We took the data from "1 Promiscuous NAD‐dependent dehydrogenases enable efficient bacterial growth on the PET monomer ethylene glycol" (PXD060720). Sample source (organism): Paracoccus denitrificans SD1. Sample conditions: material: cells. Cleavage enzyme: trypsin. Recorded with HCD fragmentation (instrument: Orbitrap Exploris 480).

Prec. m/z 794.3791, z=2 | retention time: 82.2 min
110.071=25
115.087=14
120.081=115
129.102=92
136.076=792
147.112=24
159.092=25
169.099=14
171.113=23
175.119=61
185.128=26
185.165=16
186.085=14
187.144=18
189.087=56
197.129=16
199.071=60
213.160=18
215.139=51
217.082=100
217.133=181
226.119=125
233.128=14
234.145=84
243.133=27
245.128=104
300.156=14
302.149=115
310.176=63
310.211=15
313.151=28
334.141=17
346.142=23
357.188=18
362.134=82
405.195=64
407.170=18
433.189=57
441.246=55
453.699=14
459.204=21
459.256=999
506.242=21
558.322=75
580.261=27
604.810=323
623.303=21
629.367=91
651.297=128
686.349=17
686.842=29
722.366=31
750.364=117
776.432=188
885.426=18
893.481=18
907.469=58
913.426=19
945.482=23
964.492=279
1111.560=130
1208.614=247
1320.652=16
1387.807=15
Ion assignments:
| m/z | ion |
|---|---|
| 147.112 | y1 +K |
| 234.145 | y2 +S |
| 459.256 | y4 +PQ |
| 558.322 | y5 +V |
| 629.367 | y6 +A |
| 776.432 | y7 +F |
| 907.469 | y8 +M |
| 964.492 | y9 +G |
| 1111.560 | y10 +F |
| 1208.614 | y11 +P |
| 604.810 | y11++ |
| 217.082 | b2 +DT |
| 129.102 | y1-H2O |
| 441.246 | y4-H2O |
| 199.071 | b2-H2O |
| 362.134 | b3-H2O |
| 189.087 | a2 |
| 171.113 | int AV |
| 197.129 | int VP |
| 217.133 | int PF-CO |
| 226.119 | int PQ |
| 245.128 | int PF |
| 302.149 | int PFG |
| 313.151 | int PQS |
| 433.189 | int PFGM |
| 580.261 | int PFGMF |
| 651.297 | int PFGMFA |
| 120.081 | imm(F) |
| 136.076 | imm(Y) |
Rank 1: DTYPFGMFAVPQSK
Match confidence: 99%
Close rivals: nothing close
Molecular formula: C74H106N16O21S | Calculated mass: 1586.7439 Da | Backbone bonds with an ion: 11 of 13 | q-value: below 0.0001 | From protein: Phenylacetate-coenzyme A ligase (Pden_4801, A1BBG8) | Protein positions: 77-90 | Organism: Paracoccus denitrificans | Measured neutral mass: 1586.744 Da | Order not fixed by the main ion series: D1-T2, P11-Q12